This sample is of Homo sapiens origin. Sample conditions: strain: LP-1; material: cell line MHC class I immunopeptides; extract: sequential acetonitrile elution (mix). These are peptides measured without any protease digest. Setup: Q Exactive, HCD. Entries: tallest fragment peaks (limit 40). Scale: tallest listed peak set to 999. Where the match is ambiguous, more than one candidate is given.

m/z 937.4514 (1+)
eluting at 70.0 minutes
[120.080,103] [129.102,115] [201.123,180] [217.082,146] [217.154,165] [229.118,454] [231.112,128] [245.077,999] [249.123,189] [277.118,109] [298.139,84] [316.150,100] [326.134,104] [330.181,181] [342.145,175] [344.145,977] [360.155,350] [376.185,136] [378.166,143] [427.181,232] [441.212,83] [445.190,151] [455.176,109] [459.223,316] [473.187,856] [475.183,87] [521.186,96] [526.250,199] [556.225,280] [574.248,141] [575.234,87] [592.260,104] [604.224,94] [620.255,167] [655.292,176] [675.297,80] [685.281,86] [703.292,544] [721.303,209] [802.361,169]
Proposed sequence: DEVEFTVV
Posterior probability: 98%
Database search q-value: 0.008; Precursor neutral mass: 936.444 Da; Stretches of unproven order: D1-E2
Fragment ions: 120.080 F immonium | 201.123 internal TV | 217.082 a2 | 217.154 y2 | 229.118 internal EV | 231.112 internal FT-H2O | 245.077 b2 | 249.123 internal FT | 277.118 internal EF | 316.150 a3 | 344.145 b3 | 360.155 internal EFT-H2O | 376.185 internal VEF | 378.166 internal EFT | 445.190 a4 | 455.176 b4-H2O | 473.187 b4 | 592.260 a5 | 620.255 b5 | 703.292 b6-H2O | 721.303 b6 | 802.361 b7-H2O